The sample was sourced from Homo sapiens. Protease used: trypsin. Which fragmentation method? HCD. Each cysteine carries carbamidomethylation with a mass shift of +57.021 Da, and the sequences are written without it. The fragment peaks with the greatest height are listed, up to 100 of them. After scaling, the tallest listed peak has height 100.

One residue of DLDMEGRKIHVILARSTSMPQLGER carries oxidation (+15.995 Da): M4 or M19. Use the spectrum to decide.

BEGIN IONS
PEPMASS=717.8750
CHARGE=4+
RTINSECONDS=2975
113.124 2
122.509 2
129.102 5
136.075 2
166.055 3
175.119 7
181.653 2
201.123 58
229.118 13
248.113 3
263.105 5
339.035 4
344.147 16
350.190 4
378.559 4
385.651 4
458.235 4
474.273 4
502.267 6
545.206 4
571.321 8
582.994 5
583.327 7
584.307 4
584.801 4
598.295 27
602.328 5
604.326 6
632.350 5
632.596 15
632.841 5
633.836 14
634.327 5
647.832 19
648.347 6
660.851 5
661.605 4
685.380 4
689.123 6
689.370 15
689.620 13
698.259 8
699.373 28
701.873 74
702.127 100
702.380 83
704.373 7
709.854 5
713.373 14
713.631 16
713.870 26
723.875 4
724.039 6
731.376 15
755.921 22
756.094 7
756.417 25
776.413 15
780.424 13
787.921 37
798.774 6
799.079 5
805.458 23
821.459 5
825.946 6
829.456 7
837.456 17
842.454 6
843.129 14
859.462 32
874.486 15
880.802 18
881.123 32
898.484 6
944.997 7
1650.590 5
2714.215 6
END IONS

The modification is placed on M19, which gives DLDMEGRKIHVILARSTSM[Oxidation]PQLGER. Looking at b10++ at 598.295, b11++ at 647.832 and y14++ at 787.921, the match is with M19, not with M4.

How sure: 0.99
Fragment annotation:
702.127  p-CH4SO++++ iso1
702.380  p-CH4SO++++ iso2
701.873  p-CH4SO++++
201.123  a2+
787.921  y14++
699.373  y6+
598.295  b10++
756.417  y14-CH4SO++ iso1
805.458  y15-CH4SO++
755.921  y14-CH4SO++
647.832  b11++
880.802  y23+++
837.456  y15++
344.147  b3+
689.370  y24++++ iso1
874.486  b15++
731.376  y13++
713.373  p-H2O++++
229.118  b2+
689.620  y24++++ iso2
704.373  b12++
583.327  b15+++
175.119  y1+
604.326  y16+++
689.123  y24++++
842.454  y22+++
798.774  y21+++
724.039  b19+++
660.851  y23++++
799.079  b21+++
602.328  y5+
474.273  y4+
584.307  y5-H2O+
350.190  y6++